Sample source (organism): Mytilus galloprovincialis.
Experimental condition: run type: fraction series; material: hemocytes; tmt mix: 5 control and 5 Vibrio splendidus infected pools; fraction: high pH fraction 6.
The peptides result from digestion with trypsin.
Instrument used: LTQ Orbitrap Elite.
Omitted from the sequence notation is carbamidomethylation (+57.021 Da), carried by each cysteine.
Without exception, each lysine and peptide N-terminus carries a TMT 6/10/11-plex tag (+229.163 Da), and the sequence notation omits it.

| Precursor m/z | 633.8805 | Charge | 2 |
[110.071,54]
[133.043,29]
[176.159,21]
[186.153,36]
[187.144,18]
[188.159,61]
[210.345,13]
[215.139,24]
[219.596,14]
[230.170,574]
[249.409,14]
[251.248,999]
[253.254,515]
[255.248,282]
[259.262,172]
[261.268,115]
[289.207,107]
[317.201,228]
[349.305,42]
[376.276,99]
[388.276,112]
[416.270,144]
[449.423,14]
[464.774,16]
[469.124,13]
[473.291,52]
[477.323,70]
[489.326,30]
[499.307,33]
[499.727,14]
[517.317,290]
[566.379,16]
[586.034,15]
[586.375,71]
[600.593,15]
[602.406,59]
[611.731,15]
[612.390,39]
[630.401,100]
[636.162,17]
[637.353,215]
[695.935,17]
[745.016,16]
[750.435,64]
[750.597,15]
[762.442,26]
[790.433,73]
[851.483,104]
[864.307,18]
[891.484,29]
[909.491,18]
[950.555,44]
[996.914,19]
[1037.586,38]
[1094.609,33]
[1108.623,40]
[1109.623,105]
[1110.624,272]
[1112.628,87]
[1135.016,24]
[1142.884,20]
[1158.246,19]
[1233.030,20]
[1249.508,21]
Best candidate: SVTICTK
Reliability: near certain
Other possibilities: none
Modified residues: only the fixed ones
Formula: C49[13C]8H101N11[15N]2O16S
Precursor mass error: +3.6 ppm
Cleavages seen: 6 of 6
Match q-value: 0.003
Cleavage: one end was not made by the enzyme
Residues the ladder does not order: none
Assigned peaks:
[110.071,54] <n/a>
[133.043,29] <immonium C(cam)>
[176.159,21] <n/a>
[186.153,36] <n/a>
[187.144,18] <n/a>
[188.159,61] <n/a>
[210.345,13] <n/a>
[215.139,24] <n/a>
[219.596,14] <n/a>
[230.170,574] <tag ion>
[249.409,14] <n/a>
[251.248,999] <n/a>
[253.254,515] <n/a>
[255.248,282] <n/a>
[259.262,172] <n/a>
[261.268,115] <n/a>
[289.207,107] <a1>
[317.201,228] <b1>
[349.305,42] <n/a>
[376.276,99] <y1>
[388.276,112] <a2>
[416.270,144] <b2>
[449.423,14] <n/a>
[464.774,16] <n/a>
[469.124,13] <n/a>
[473.291,52] <n/a>
[477.323,70] <y2>
[489.326,30] <a3>
[499.307,33] <b3-H2O>
[499.727,14] <n/a>
[517.317,290] <b3>
[566.379,16] <n/a>
[586.034,15] <n/a>
[586.375,71] <n/a>
[600.593,15] <n/a>
[602.406,59] <a4>
[611.731,15] <n/a>
[612.390,39] <b4-H2O>
[630.401,100] <b4>
[636.162,17] <n/a>
[637.353,215] <y3>
[695.935,17] <n/a>
[745.016,16] <n/a>
[750.435,64] <y4>
[750.597,15] <n/a>
[762.442,26] <a5>
[790.433,73] <b5>
[851.483,104] <y5>
[864.307,18] <n/a>
[891.484,29] <b6>
[909.491,18] <n/a>
[950.555,44] <y6>
[996.914,19] <n/a>
[1037.586,38] <n/a>
[1094.609,33] <n/a>
[1108.623,40] <n/a>
[1109.623,105] <n/a>
[1110.624,272] <n/a>
[1112.628,87] <n/a>
[1135.016,24] <n/a>
[1142.884,20] <n/a>
[1158.246,19] <n/a>
[1233.030,20] <n/a>
[1249.508,21] <n/a>